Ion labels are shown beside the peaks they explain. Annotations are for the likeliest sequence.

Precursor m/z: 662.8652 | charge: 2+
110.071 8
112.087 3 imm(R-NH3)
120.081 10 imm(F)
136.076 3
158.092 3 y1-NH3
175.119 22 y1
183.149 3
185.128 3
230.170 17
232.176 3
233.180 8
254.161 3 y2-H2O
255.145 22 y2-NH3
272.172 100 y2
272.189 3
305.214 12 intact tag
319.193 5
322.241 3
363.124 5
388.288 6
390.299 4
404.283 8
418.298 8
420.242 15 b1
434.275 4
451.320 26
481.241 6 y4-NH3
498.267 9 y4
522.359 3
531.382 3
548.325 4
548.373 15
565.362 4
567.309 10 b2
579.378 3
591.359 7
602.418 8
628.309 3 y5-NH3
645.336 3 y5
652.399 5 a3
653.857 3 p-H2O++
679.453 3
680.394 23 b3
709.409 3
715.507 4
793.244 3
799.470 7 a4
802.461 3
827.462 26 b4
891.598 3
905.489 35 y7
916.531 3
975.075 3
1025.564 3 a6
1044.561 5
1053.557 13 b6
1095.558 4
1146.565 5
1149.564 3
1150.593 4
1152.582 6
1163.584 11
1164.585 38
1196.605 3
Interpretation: [TMTpro]-DFLFPEPR
Confidence: firm
Chemical formula: C57[13C]7H94N12[15N]2O16
Monoisotopic mass: 1323.7148 Da
Mass error: +0.8 ppm
Backbone bonds with an ion: 6 of 7
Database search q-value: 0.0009
Protein match: Spermatogenesis associated 6-like protein (Spata6l, B2RV46)
Protein's organism: Mus musculus
Observed mass: 1323.716 Da
Residues the ladder does not order: P5-E6

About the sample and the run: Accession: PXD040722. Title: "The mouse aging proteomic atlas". The sample comes from Mus musculus. Experimental condition: strain: C57BL/6J; genotype: wild type; mixed in run: ages 6, 15, 24 and 30 months. The protein sample was treated with trypsin for digestion. Mass spectrometer used: Orbitrap Fusion Lumos.